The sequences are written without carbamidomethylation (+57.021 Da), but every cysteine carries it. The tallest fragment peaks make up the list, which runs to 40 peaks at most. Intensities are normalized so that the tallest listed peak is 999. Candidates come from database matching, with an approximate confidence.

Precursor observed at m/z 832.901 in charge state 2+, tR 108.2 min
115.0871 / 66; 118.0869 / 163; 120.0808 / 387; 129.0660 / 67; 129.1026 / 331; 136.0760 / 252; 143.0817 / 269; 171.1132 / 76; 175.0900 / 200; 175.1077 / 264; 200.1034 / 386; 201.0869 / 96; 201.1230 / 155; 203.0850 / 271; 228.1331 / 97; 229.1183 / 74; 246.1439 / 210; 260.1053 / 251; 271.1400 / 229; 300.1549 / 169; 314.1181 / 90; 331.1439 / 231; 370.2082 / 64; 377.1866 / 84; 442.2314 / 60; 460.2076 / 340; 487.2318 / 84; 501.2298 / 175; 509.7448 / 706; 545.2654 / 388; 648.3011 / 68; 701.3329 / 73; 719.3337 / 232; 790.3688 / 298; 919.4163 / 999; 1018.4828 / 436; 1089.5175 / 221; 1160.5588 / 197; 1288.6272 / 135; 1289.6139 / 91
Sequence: KQEDFAAEVAAQMAGV (99%)
Calculated mass: 1663.7876 Da; Bond coverage: 12 of 15; Order not fixed by the main ion series: K1-D4
Ion assignments: 118.09: y1 | 175.11: y2 | 246.14: y3 | 377.19: y4 | 501.23: b4 | 648.30: b5 | 719.33: b6 | 790.37: b7 | 919.42: b8 | 460.21: b8^2 | 1018.48: b9 | 509.74: b9^2 | 1089.52: b10 | 545.27: b10^2 | 1160.56: b11 | 1288.63: b12 | 228.13: y3-18 | 701.33: b6-18 | 115.09: internal AA-28 | 129.07: internal AG | 143.08: internal AA | 171.11: internal VA | 175.09: internal MA-28 | 200.10: internal AQ | 201.09: internal AE | 201.12: internal EV-28 | 203.09: internal MA | 229.12: internal EV | 260.11: internal QM | 271.14: internal AAQ | 300.15: internal AEV | 331.14: internal AQM | 370.21: internal VAAQ | 120.08: immonium F | 1289.61: b12 M+1

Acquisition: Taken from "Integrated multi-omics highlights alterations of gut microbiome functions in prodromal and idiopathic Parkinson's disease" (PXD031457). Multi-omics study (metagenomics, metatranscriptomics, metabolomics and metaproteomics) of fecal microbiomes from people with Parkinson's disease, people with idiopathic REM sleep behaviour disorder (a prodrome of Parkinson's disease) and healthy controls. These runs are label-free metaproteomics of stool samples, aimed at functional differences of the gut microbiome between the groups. Sample details: organism: human gut metagenome; material: feces. Cleaved with trypsin. Analysis was carried out on Q Exactive HF.